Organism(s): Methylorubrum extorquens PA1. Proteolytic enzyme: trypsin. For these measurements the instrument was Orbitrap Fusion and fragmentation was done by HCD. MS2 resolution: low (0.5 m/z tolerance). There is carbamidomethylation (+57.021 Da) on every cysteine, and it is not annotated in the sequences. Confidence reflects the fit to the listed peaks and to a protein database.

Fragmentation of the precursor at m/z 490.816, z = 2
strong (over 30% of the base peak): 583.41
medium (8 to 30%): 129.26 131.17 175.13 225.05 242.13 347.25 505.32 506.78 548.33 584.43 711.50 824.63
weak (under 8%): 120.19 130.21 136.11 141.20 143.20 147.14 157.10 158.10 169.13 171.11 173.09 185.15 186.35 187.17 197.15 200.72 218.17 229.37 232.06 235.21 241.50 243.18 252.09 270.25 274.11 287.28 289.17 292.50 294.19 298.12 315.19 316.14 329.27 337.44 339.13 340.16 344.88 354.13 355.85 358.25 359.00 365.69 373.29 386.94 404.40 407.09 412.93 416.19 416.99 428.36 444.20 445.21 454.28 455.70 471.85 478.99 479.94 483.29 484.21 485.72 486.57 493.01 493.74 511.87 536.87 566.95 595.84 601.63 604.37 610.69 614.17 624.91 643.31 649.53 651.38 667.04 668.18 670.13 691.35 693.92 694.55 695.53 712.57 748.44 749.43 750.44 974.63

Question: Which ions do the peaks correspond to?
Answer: 175.13: y1+ +R, 373.29: y3+ +VV, 583.41: y5+ +PI, 711.50: y6+ +Q, 824.63: y7+ +I, 270.25: b3+ +GVI, 158.10: y1-NH3+, 252.09: b3-H2O+, 129.26: a2+, 242.13: a3+, 584.43: y5+ M+1, 712.57: y6+ M+1

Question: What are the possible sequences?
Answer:
- GVIQPIVVR: 0.99

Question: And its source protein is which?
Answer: Chromosome-partitioning protein parB (parB, A0A2N9AUL6), residues 74 to 82 (other genes whose proteins hold it: 2).